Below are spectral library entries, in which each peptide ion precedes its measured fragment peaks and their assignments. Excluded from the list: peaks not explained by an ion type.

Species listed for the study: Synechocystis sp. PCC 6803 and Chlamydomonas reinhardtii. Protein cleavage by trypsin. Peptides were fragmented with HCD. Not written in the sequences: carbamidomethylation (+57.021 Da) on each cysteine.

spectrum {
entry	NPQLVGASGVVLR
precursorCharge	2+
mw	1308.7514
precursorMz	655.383
质荷比,相对强度,归属
758.449,9999,y8
857.518,7870,y9
970.601,5141,y10
340.161,3535,b3
323.134,3005,b3-17
630.393,1678,y6
1098.658,1406,y11
701.428,1377,y7
226.119,1164,internal PQ
453.245,1122,b4
543.361,886,y5
195.076,796,b2-17
436.217,787,b4-17
175.119,670,y1
212.103,540,b2
598.362,525,y12(2+)
322.150,493,b3-18
339.202,480,internal PQL
552.312,438,b5
}
P(correct): 0.99

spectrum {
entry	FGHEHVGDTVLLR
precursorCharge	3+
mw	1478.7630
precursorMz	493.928
质荷比,相对强度,归属
120.081,9999,imm(F)
773.450,8969,y7
401.287,4509,y3
601.402,3613,y5
608.256,3527,b5
175.119,2961,y1
500.355,2607,y4
716.428,2400,y6
872.518,2333,y8
304.632,2232,b5(2+)
580.262,1741,a5
1009.576,1691,y9
666.853,1507,y12(2+)
440.191,1504,b8(2+)
267.109,1472,internal HE
288.203,1443,y2
195.088,1345,internal GH
461.188,1168,internal GHEH
386.156,1033,internal HEH-18
324.129,1024,internal GHE
755.439,922,y7-18
342.155,895,b3
481.709,858,b9-18(2+)
249.098,852,internal HE-18
471.198,750,b4
1138.616,697,y10
177.102,696,a2
638.343,681,y11(2+)
205.097,677,b2
490.713,616,b9(2+)
354.167,611,b6(2+)
404.167,596,internal HEH
505.292,594,y9(2+)
962.412,579,b9-18
}
P(correct): 0.99

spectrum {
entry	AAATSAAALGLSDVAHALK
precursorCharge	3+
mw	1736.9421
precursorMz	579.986
质荷比,相对强度,归属
1010.559,9999,y10
143.081,9392,b2
840.454,4214,y8
214.118,3376,b3
1123.644,3322,y11
539.329,2935,y5
1194.687,2182,y12
468.294,1926,y4
953.541,1745,y9
301.151,1712,internal SAAA
384.186,1599,b5-18
}
P(correct): 0.99

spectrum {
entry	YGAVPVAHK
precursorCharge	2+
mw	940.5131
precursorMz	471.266
质荷比,相对强度,归属
551.329,9999,y5
136.075,9652,imm(Y)
221.092,8266,b2
292.128,7636,b3
778.455,4450,y8
284.171,3784,y2
650.396,2359,y6
405.224,1983,internal PVAH
355.208,1793,y3
209.103,1359,internal AH
276.168,1072,y5(2+)
193.097,1020,a2
}
P(correct): 0.99